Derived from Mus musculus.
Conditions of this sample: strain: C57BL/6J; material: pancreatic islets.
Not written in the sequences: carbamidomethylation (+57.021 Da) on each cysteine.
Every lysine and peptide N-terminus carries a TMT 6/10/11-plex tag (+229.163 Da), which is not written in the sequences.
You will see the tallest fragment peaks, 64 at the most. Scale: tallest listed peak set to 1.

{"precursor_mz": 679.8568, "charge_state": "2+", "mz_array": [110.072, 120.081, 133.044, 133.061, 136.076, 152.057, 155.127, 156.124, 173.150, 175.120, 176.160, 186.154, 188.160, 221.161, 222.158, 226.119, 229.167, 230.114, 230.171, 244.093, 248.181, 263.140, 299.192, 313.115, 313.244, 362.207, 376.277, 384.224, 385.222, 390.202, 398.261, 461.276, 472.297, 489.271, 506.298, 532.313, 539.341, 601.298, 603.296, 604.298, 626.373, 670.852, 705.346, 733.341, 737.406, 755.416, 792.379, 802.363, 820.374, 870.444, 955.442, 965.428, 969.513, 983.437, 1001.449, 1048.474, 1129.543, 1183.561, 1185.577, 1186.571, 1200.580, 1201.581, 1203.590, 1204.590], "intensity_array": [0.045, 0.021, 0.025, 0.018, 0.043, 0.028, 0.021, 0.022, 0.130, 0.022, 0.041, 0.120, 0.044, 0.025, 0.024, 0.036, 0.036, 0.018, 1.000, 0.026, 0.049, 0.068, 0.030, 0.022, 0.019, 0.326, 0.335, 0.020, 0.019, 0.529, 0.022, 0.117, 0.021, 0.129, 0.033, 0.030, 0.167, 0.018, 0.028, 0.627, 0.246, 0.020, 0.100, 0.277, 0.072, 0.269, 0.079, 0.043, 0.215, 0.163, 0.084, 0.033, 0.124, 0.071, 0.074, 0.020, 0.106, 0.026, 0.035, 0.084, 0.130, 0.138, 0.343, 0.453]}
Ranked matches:
1. CVN(deam)ESYK - almost certain, 99%
Monoisotopic mass: 1357.6953 Da | Matched intensity: 67% | Source protein: Palmitoyl-protein thioesterase 1 (Ppt1, O88531) | Protein positions: 210-216 | Protein's organism: Mus musculus | Order taken from the database: none
Matched peaks: y1 (376.277) | y2 (539.341) | y3 (626.373) | y4 (755.416) | y5 (870.444) | y6 (969.513) | b1 (390.202) | b2 (489.271) | b3 (604.298) | b4 (733.341) | b5 (820.374) | b6 (983.437) | y4-H2O (737.406) | b5-H2O (802.363) | b6-H2O (965.428) | a1 (362.207) | a2 (461.276) | a4 (705.346) | a5 (792.379) | a6 (955.442) | precursor-H2O^2 (670.852) | immonium C(cam) (133.044) | immonium Y (136.076) | whole tag (230.171)